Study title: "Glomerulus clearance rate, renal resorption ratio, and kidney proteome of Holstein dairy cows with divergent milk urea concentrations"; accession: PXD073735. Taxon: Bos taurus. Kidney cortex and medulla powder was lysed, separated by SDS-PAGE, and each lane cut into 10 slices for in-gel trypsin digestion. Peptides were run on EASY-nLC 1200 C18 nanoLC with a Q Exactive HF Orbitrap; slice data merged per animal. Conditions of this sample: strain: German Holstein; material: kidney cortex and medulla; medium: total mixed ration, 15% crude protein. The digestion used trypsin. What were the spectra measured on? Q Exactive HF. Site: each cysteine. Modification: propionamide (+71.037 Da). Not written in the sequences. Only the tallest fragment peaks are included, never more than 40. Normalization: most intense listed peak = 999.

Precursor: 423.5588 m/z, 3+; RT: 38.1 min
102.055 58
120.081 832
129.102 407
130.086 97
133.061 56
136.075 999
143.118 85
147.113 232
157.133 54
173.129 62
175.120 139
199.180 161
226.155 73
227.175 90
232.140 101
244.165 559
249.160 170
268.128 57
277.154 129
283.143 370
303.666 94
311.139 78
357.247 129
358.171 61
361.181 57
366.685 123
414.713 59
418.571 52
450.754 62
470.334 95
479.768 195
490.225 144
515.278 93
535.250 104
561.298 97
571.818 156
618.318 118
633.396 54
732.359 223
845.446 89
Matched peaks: 175.12 = y(1), 232.14 = y(2), 361.18 = y(3), 490.23 = y(4), 618.32 = y(5), 732.36 = y(6), 366.69 = y(6)^2, 845.45 = y(7), 479.77 = y(8)^2, 561.30 = y(9)^2, 311.14 = b(2), 358.17 = y(6)-NH3^2, 414.71 = y(7)-NH3^2, 283.14 = a(2), 199.18 = internal-LL-CO, 227.18 = internal-LL, 249.16 = internal-YL-CO, 277.15 = internal-YL, 102.06 = E immonium, 120.08 = F immonium, 136.08 = Y immonium
Possible sequences:
* FYLLNKEEGR (high, 99%)
Mods: none
Molecular formula: C58H89N15O17
Calculated monoisotopic mass: 1267.6561 Da
Error: -1.2 ppm
Share of listed intensity explained: 63%
Bond coverage: 9 of 9
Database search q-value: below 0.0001
Precursor neutral mass: 1267.655 Da
Order not shown by the fragments: none
Probable second peptide in the scan: YKQDVYLLPK [z=3] - 147.11 = y(1), 244.17 = y(2), 357.25 = y(3), 470.33 = y(4), 535.25 = b(4), 633.40 = y(5)